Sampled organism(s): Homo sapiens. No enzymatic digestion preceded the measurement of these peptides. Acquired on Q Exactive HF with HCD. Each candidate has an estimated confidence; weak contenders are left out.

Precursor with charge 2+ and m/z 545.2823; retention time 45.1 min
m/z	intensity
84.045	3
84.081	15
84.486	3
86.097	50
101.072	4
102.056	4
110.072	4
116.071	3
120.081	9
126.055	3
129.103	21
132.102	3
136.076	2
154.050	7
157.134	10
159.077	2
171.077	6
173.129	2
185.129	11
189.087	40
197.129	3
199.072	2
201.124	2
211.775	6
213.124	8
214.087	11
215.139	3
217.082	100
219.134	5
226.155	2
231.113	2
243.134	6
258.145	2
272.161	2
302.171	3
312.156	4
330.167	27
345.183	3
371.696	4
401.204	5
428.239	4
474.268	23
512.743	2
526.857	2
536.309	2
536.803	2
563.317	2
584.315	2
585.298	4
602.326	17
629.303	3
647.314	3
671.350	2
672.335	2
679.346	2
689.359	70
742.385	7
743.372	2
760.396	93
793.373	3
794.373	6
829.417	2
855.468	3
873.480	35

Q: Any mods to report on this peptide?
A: No, none.

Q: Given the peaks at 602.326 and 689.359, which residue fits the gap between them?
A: The separation is 87.033, consistent with serine (S) at residue mass 87.032.

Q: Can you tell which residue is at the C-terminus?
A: It is leucine or isoleucine (L/I).

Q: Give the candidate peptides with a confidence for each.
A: SEIASQGREL
Match confidence: 99%

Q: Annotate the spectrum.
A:
- b2, 217.082
- y7, 760.396
- y6, 689.359
- imm L/I, 86.097
- a2, 189.087
- y8, 873.480
- b3, 330.167
- y4, 474.268
- y5, 602.326
- internal-IA, 185.129
- internal-IA-CO, 157.134
- y7-H2O, 742.385
- y2-H2O, 243.134
- b4, 401.204
- y8-H2O++, 428.239
- imm E, 102.056
- y5-NH3, 585.298
- imm Q, 101.072
- y7-H2O++, 371.696
- b3-H2O, 312.156
- y1, 132.102
- a3, 302.171
- imm E-H2O, 84.045
- y6++, 345.183
- y8-H2O, 855.468
- b2-H2O, 199.072
- y7-NH3, 743.372
- b8, 829.417
- y6-NH3, 672.335
- internal-IAS, 272.161
- internal-AS, 159.077
- y6-H2O, 671.350
- y5-H2O, 584.315

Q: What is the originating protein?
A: Ufm1-specific protease 2 (UFSP2, Q9NUQ7), residues 377 to 386.

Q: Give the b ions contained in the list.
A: b2, b3, b4 and b8.

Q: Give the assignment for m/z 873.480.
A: Peak at m/z 873.480, assigned y8: the last 8 residues (IASQGREL), charge 1+.

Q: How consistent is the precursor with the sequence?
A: The calculated m/z equals 545.2804; accordingly, the error equals +3.5 ppm.